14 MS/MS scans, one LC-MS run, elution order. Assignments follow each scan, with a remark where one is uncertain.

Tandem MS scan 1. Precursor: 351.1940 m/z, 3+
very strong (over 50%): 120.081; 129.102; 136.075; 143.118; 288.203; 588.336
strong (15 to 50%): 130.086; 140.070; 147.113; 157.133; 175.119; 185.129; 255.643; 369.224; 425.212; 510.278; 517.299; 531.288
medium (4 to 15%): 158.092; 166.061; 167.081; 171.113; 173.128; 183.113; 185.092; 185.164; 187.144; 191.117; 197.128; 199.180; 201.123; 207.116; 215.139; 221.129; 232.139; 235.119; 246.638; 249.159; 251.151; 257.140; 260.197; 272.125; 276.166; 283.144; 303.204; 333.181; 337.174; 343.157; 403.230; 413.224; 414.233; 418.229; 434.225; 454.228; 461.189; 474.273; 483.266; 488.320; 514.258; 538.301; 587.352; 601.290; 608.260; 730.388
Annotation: 147.113 [y1], 260.197 [y2], 730.388 [y6], 434.225 [y7 2+], 185.129 [b2], 129.102 [y1-H2O], 130.086 [y1-NH3], 157.133 [a2], 461.189 [int HHAD], 120.081 [imm. F]
Proposed sequence: AIHHADFLK
Posterior probability: 0.45
Other candidates: SM[Oxidation]TKIADIR picked at isotope +1 (confidence 0.10)
More than one peptide fits the precursor and some of the fragments.
Measured neutral mass: 1050.560 Da

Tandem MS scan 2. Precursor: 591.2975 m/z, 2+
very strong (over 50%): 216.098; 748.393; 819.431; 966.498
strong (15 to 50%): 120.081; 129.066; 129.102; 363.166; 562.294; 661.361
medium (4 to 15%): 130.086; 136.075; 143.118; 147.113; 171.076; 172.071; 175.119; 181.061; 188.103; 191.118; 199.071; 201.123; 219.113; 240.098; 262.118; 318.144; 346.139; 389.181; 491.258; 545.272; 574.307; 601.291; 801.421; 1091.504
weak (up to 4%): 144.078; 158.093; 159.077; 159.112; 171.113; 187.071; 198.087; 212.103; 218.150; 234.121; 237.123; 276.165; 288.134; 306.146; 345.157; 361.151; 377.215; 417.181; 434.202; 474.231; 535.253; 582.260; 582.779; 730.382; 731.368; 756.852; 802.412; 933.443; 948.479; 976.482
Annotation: none made
Proposed sequence: none found
Measured neutral mass: 1180.580 Da

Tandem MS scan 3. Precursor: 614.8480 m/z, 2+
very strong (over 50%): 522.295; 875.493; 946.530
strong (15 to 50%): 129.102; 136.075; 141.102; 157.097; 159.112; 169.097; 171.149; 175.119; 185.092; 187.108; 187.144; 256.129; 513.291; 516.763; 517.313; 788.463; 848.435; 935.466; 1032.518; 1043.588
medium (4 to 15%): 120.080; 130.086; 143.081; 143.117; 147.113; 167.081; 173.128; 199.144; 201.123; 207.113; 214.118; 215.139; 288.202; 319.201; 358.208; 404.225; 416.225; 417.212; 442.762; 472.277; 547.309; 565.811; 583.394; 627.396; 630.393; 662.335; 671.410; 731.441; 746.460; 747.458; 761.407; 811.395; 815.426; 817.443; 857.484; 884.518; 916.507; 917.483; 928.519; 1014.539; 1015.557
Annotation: 175.119 [y1], 583.394 [y5], 746.460 [y6], 143.081 [b2], 136.075 [imm. Y], 747.458 [y6 isotope]
Proposed sequence: AATTHYVLPVR picked at isotope +1
Posterior probability: 0.40
Measured neutral mass: 1227.681 Da (M+1 peak)

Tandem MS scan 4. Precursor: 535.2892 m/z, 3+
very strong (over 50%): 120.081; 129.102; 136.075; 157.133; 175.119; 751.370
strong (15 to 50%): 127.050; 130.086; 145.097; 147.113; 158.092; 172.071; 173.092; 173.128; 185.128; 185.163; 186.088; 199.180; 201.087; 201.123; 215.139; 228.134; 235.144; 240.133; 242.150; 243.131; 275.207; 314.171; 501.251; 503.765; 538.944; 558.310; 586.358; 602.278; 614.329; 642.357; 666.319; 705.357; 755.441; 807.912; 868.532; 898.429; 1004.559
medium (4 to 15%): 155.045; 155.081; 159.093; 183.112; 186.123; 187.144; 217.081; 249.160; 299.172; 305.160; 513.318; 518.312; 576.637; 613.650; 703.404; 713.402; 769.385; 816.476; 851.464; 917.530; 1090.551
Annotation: 147.113 [y1], 275.207 [y2], 705.357 [y6], 1090.551 [y10], 186.088 [b2], 299.172 [b3], 129.102 [y1-H2O], 130.086 [y1-NH3], 235.144 [y4-H2O 2+], 158.092 [a2]
Proposed sequence: NALNVTGNIMSPDKK picked at isotope +2
Posterior probability: 0.65
Measured neutral mass: 1602.846 Da (M+2 peak)

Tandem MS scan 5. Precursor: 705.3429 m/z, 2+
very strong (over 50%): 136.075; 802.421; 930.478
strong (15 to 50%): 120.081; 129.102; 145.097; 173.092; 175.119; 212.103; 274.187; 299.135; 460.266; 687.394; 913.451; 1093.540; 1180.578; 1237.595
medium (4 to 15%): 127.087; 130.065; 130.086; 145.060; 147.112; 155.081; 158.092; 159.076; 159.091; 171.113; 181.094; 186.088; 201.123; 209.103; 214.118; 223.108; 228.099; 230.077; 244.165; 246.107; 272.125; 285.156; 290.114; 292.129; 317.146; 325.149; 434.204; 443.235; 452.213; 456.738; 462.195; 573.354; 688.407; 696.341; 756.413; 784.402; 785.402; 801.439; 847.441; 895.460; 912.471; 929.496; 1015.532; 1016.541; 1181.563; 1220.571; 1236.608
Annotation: 175.119 [y1], 274.187 [y2], 460.266 [y3], 573.354 [y4], 687.394 [y5], 802.421 [y6], 930.478 [y7], 1093.540 [y8], 1180.578 [y9], 1237.595 [y10], 173.092 [b2], 317.146 [b4], 158.092 [y1-NH3], 443.235 [y3-NH3], 913.451 [y7-NH3], 1220.571 [y10-NH3], 155.081 [b2-H2O], 212.103 [b3-H2O], 299.135 [b4-H2O], 462.195 [b5-H2O], 145.097 [a2], 696.341 [prec-H2O 2+], 145.060 [int GS], 159.076 [int TG], 228.099 [int TGS-H2O], 230.077 [int N[Deamidated]N], 246.107 [int TGS], 292.129 [int YQ], 136.075 [imm. Y], 159.091 [imm. W]
Proposed sequence: ATGSYQN[Deamidated]NIWVR
Posterior probability: 0.95
Measured neutral mass: 1408.671 Da

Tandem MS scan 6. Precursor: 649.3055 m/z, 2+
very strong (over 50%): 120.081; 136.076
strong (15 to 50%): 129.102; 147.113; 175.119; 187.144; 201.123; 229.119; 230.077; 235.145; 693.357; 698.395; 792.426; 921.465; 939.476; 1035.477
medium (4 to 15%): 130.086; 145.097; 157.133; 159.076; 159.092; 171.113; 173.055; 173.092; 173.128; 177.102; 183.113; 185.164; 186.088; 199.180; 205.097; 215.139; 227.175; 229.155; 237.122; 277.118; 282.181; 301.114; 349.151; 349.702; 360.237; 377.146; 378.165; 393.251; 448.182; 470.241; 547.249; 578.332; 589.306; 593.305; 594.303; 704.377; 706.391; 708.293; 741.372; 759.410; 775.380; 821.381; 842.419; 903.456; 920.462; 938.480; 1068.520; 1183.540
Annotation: 147.113 [y1], 393.251 [y3], 578.332 [y5], 693.357 [y6], 792.426 [y7], 921.465 [y8], 173.055 [b2], 230.077 [b3], 377.146 [b4], 129.102 [y1-H2O], 130.086 [y1-NH3], 229.155 [y2-NH3], 903.456 [y8-H2O], 349.151 [a4], 301.114 [int N[Deamidated]GQ], 448.182 [int N[Deamidated]GQF], 120.081 [imm. F]
Proposed sequence: DGGFEVN[Deamidated]GQFVK
Posterior probability: 0.99
Measured neutral mass: 1296.596 Da

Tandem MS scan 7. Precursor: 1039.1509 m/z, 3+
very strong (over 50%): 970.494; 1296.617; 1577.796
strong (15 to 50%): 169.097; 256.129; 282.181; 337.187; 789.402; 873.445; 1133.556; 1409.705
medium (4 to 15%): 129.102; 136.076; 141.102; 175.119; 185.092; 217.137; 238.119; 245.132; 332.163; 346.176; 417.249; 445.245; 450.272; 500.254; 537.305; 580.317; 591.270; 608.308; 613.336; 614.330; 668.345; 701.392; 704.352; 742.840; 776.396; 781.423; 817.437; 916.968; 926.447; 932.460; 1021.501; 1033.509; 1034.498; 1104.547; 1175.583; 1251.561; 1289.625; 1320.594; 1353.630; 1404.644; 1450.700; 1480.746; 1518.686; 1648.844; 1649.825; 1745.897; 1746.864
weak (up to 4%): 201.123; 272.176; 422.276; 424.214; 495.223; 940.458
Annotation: none made
Proposed sequence: no peptide assigned
Measured neutral mass: 3114.431 Da

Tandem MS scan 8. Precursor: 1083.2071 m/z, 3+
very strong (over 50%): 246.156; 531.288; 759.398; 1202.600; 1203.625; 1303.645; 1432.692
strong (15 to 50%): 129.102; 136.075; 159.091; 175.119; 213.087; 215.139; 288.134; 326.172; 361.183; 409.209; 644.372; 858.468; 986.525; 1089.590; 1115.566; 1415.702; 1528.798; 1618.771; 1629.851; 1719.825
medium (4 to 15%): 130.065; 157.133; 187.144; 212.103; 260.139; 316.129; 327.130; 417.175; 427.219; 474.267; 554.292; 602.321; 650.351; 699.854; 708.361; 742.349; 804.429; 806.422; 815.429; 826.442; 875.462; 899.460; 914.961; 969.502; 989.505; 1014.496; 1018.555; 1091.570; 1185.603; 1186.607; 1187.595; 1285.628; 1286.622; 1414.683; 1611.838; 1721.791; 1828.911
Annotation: 175.119 [y1], 246.156 [y2], 361.183 [y3], 474.267 [y4], 531.288 [y5], 644.372 [y6], 759.398 [y7], 858.468 [y8], 986.525 [y9], 1115.566 [y10], 1202.600 [y11], 1303.645 [y12], 1432.692 [y13], 1618.771 [y14], 1719.825 [y15], 650.351 [b6], 1018.555 [b10], 1089.590 [b11], 1203.625 [b12], 602.321 [b12 2+], 708.361 [b14 2+], 1528.798 [b15], 1629.851 [b16], 815.429 [b16 2+], 969.502 [y9-NH3], 1285.628 [y12-H2O], 1286.622 [y12-NH3], 1414.683 [y13-H2O], 1186.607 [b12-NH3], 699.854 [b14-NH3 2+], 1611.838 [b16-H2O], 806.422 [b16-H2O 2+], 899.460 [b17-H2O 2+], 187.144 [int LT-CO], 212.103 [int NP], 213.087 [int PD], 215.139 [int LT], 260.139 [int TW-CO], 288.134 [int TW], 316.129 [int WE], 326.172 [int PDL], 327.130 [int NPD], 417.175 [int TWE], 427.219 [int PDLT], 554.292 [int PTGLAN], 136.075 [imm. Y], 159.091 [imm. W]
Proposed sequence: LSYGSK[Methyl]PTGLANPDLTWETSEQVDLGLDAR
Posterior probability: 0.60
Measured neutral mass: 3246.599 Da

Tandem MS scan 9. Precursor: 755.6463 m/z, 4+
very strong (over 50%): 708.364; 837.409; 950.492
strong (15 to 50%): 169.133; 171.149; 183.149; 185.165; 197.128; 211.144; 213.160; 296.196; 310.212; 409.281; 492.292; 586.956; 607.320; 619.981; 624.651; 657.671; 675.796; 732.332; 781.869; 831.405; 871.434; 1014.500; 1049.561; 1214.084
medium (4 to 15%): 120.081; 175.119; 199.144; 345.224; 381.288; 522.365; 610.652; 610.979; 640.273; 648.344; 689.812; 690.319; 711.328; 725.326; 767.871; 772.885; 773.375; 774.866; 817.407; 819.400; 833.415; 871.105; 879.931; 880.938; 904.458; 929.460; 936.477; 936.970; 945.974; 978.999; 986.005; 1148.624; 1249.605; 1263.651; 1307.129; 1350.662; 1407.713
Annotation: 175.119 [y1], 345.224 [y3], 492.292 [y4], 607.320 [y5], 708.364 [y6], 837.409 [y7], 950.492 [y8], 1049.561 [y9], 1148.624 [y10], 1263.651 [y11], 1407.713 [y13], 772.885 [y14 2+], 945.974 [y17 2+], 1014.500 [y18 2+], 1214.084 [y22 2+], 1249.605 [y23 2+], 871.105 [y24 3+], 211.144 [b2], 310.212 [b3], 409.281 [b4], 522.365 [b5], 936.477 [b18 2+], 624.651 [b18 3+], 986.005 [b19 2+], 657.671 [b19 3+], 819.400 [y7-H2O], 936.970 [y17-H2O 2+], 183.149 [a2], 381.288 [a4], 169.133 [int PV-CO], 171.149 [int VV-CO], 185.165 [int VL-CO], 197.128 [int PV], 199.144 [int VV], 213.160 [int VL], 296.196 [int PVV], 120.081 [imm. F], 871.434 [y24 3+ isotope]
Proposed sequence: LPVVLAN[Deamidated]GQVHAFQHGSDVVIETDFGLR
Posterior probability: 0.95
Measured neutral mass: 3018.556 Da

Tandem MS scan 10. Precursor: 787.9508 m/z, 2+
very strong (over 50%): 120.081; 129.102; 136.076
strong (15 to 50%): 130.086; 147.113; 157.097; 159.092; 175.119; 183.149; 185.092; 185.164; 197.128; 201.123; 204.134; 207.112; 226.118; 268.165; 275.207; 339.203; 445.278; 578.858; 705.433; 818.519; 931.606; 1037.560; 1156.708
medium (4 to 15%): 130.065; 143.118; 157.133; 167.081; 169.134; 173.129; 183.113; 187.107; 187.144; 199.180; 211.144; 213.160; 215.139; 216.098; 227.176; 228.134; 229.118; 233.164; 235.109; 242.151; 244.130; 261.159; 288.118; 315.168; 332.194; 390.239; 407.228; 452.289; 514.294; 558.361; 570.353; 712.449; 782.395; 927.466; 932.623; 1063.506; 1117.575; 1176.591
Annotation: 147.113 [y1], 204.134 [y2], 332.194 [y3], 445.278 [y4], 558.361 [y5], 705.433 [y6], 818.519 [y7], 931.606 [y8], 1156.708 [y10], 578.858 [y10 2+], 235.109 [b2], 129.102 [y1-H2O], 130.086 [y1-NH3], 187.107 [y2-NH3], 315.168 [y3-NH3], 570.353 [y10-NH3 2+], 207.112 [a2], 339.203 [int PQL], 452.289 [int PQLI], 120.081 [imm. F]
Proposed sequence: FSPSPQLIFIIQGK
Posterior probability: 0.99
Measured neutral mass: 1573.887 Da

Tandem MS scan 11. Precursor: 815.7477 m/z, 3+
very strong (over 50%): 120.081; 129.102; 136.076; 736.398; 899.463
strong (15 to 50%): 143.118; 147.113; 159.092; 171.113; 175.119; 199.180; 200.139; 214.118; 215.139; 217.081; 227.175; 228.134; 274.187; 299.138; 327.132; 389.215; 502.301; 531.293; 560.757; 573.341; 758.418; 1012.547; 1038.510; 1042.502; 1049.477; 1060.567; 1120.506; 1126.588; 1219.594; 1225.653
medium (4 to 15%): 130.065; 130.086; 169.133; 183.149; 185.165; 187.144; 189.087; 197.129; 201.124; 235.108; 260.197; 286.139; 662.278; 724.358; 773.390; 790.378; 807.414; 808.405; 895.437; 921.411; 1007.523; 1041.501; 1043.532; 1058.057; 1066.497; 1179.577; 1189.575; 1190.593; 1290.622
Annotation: 147.113 [y1], 389.215 [y5], 502.301 [y6], 573.341 [y7], 736.398 [y8], 899.463 [y9], 1012.547 [y10], 1126.588 [y11], 1225.653 [y12], 171.113 [b2], 286.139 [b3], 662.278 [b6], 790.378 [b7], 921.411 [b8], 1049.477 [b9], 1120.506 [b10], 560.757 [b10 2+], 1219.594 [b11], 773.390 [b14 2+], 129.102 [y1-H2O], 130.086 [y1-NH3], 200.139 [y2-H2O], 201.124 [y2-NH3], 143.118 [a2], 214.118 [int VN], 228.134 [int NL], 235.108 [int YA], 299.138 [int YY-CO], 327.132 [int YY], 120.081 [imm. F], 136.076 [imm. Y]
Proposed sequence: VADDFNKMQAVVNLYYALGGGAK picked at isotope +1
Posterior probability: 0.99
Measured neutral mass: 2444.221 Da (M+1 peak)

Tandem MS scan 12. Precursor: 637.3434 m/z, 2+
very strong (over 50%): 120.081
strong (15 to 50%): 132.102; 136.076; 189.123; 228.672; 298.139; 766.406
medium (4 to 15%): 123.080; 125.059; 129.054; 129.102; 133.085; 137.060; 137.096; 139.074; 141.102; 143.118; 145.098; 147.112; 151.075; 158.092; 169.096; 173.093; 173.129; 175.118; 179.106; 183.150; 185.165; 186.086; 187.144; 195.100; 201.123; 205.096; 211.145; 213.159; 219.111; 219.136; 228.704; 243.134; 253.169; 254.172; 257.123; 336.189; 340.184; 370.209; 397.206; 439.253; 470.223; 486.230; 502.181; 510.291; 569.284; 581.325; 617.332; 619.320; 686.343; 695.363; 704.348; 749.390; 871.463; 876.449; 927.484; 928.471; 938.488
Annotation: 132.102 [y1], 189.123 [y2], 336.189 [y3], 173.093 [b2], 470.223 [b5], 569.284 [b6], 938.488 [b10], 145.098 [a2], 257.123 [int ANA], 298.139 [int PAE], 370.209 [int LANA], 397.206 [int PAEV], 510.291 [int PAEVL], 581.325 [int PAEVLA], 120.081 [imm. F]
Proposed sequence: ATPAEVLANAFGL
Posterior probability: 0.75
Measured neutral mass: 1272.672 Da

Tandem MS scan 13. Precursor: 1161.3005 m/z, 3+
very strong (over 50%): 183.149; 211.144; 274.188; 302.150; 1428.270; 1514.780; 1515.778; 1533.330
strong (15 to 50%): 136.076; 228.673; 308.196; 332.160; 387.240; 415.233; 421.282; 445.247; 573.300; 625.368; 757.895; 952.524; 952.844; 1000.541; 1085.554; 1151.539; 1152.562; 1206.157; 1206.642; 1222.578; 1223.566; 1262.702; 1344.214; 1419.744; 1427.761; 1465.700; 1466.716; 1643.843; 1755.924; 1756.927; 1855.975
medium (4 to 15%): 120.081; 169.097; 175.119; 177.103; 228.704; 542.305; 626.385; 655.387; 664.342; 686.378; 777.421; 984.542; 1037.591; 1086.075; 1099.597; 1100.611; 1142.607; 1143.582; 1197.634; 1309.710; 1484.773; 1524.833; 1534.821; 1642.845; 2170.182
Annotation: 175.119 [y1], 274.188 [y2], 664.342 [y6], 777.421 [y7], 1037.591 [y9], 1514.780 [y13], 757.895 [y13 2+], 1642.845 [y14], 1755.924 [y15], 984.542 [y17 2+], 1085.554 [y19 2+], 1206.157 [y21 2+], 1262.702 [y22 2+], 1344.214 [y23 2+], 1428.270 [y25 2+], 1484.773 [y26 2+], 1533.330 [y27 2+], 302.150 [b3], 415.233 [b4], 625.368 [b6], 1100.611 [b20 2+], 1197.634 [y21-NH3 2+], 1419.744 [y25-NH3 2+], 1524.833 [y27-NH3 2+], 177.103 [a2], 387.240 [a4], 169.097 [int PA], 183.149 [int PL-CO], 211.144 [int PL], 308.196 [int PLP], 332.160 [int PAY], 421.282 [int PLPL], 445.247 [int LPAY], 573.300 [int PAYIQ], 120.081 [imm. F], 136.076 [imm. Y], 1515.778 [y13 isotope], 1643.843 [y14 isotope], 1756.927 [y15 isotope]
Proposed sequence: GFPLPLPAYIQLSN[Deamidated]LVLQPHQDFLLFGADVR picked at isotope +2
Posterior probability: 0.85
Measured neutral mass: 3480.880 Da (M+2 peak)

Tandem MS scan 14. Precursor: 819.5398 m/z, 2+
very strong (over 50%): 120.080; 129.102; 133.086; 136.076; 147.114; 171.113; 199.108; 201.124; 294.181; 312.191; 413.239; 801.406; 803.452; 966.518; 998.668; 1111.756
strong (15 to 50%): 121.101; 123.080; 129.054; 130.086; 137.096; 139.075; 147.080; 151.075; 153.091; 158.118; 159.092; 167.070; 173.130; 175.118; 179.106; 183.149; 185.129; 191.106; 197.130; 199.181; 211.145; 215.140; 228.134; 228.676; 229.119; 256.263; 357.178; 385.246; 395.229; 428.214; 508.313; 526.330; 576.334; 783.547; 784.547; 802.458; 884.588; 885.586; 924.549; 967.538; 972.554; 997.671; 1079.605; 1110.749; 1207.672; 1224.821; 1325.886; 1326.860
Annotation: 147.114 [y1], 783.547 [y7], 884.588 [y8], 997.671 [y9], 1110.749 [y10], 199.108 [b2], 312.191 [b3], 413.239 [b4], 526.330 [b5], 129.102 [y1-H2O], 130.086 [y1-NH3], 294.181 [b3-H2O], 395.229 [b4-H2O], 508.313 [b5-H2O], 171.113 [a2], 385.246 [a4], 784.547 [y7 isotope], 885.586 [y8 isotope], 998.668 [y9 isotope], 1111.756 [y10 isotope]
Proposed sequence: TPLTLIITPLLSLIK picked at isotope +2
Posterior probability: 0.99
Measured neutral mass: 1637.065 Da (M+2 peak)

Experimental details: The proteins had been digested by trypsin. Instrument and fragmentation method: Q Exactive HF, HCD.